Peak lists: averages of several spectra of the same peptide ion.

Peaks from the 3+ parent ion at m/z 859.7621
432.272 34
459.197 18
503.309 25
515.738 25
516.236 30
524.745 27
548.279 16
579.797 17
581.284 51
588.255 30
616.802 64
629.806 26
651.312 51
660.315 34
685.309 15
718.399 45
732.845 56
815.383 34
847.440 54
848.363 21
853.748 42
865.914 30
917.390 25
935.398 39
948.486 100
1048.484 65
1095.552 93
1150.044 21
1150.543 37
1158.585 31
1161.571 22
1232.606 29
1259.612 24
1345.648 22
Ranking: {"KQDTDPYSIIASYFTENTASVVK": 0.99}
PTMs: none
Molecular formula: C115H177N27O40
Calculated mass: 2576.2646 Da
Matched intensity: 90%
Interpreted peaks: 432.272 y4, 503.309 y5, 718.399 y7, 847.440 y8, 948.486 y9, 1095.552 y10, 548.279 y10++, 629.806 y11++, 1345.648 y12, 588.255 b5, 685.309 b6, 848.363 b7, 935.398 b8, 1048.484 b9, 524.745 b9++, 1161.571 b10, 581.284 b10++, 1232.606 b11, 616.802 b11++, 660.315 b12++, 815.383 b14++, 865.914 b15++, 917.390 b8-H2O, 459.197 b8-H2O++, 515.738 b9-H2O++, 516.236 b9-NH3++, 651.312 b12-H2O++, 732.845 b13-H2O++, 853.748 precursor-H2O+++

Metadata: The sample derives from Zea mays. The technique used to fragment the peptides was CID.